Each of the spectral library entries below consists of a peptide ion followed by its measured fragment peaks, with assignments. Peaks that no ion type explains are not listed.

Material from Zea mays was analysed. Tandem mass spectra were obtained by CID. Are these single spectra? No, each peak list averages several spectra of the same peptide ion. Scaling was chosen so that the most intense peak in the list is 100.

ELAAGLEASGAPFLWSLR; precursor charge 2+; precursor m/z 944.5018
* 375.231 -> 38 y3
* 537.298 -> 22 b6-H2O
* 544.268 -> 26 y4-NH3
* 555.307 -> 33 b6
* 561.305 -> 48 y4
* 684.341 -> 32 b7
* 821.445 -> 28 y6
* 823.441 -> 29 y16^2
* 842.416 -> 33 b9
* 918.503 -> 100 y7
* 935.473 -> 35 prec-H2O^2
* 936.005 -> 38 prec-NH3^2
* 970.475 -> 53 b11
* 1046.561 -> 45 y9
* 1133.598 -> 54 y10
* 1204.644 -> 22 y11
Chance of being right: 99%

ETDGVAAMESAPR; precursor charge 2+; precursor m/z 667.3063
* 272.167 -> 4 y2
* 274.096 -> 3 int TDG
* 328.109 -> 6 b3-H2O
* 343.156 -> 3 int DGVA
* 343.200 -> 4 y3
* 346.117 -> 2 b3
* 373.160 -> 2 int TDGV
* 375.141 -> 3 a4
* 385.128 -> 12 b4-H2O
* 403.140 -> 11 b4
* 430.233 -> 9 y4
* 474.211 -> 14 a5
* 484.196 -> 14 b5-H2O
* 502.204 -> 11 b5
* 545.246 -> 4 a6
* 555.230 -> 10 b6-H2O
* 559.276 -> 18 y5
* 573.242 -> 8 b6
* 616.278 -> 2 a7
* 626.267 -> 10 b7-H2O
* 644.278 -> 5 b7
* 658.289 -> 5 prec-H2O^2
* 690.310 -> 35 y6
* 757.306 -> 2 b8-H2O
* 761.347 -> 51 y7
* 775.320 -> 4 b8
* 814.372 -> 2 y8-H2O
* 832.384 -> 100 y8
* 904.357 -> 2 b9
* 931.453 -> 6 y9
* 988.475 -> 12 y10
* 1103.498 -> 13 y11
Chance of being right: 99%

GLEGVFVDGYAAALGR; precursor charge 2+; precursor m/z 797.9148
* 232.136 -> 9 y2
* 300.147 -> 7 b3
* 345.220 -> 8 y3
* 357.170 -> 23 b4
* 416.256 -> 10 y4
* 428.244 -> 36 a5
* 456.237 -> 18 b5
* 487.290 -> 7 y5
* 558.329 -> 17 y6
* 575.305 -> 14 a6
* 603.307 -> 9 b6
* 674.372 -> 6 a7
* 702.369 -> 12 b7
* 721.385 -> 10 y7
* 778.407 -> 50 y8
* 893.433 -> 100 y9
* 992.498 -> 56 y10
* 1139.573 -> 76 y11
* 1238.641 -> 5 y12
* 1295.658 -> 9 y13
Chance of being right: 99%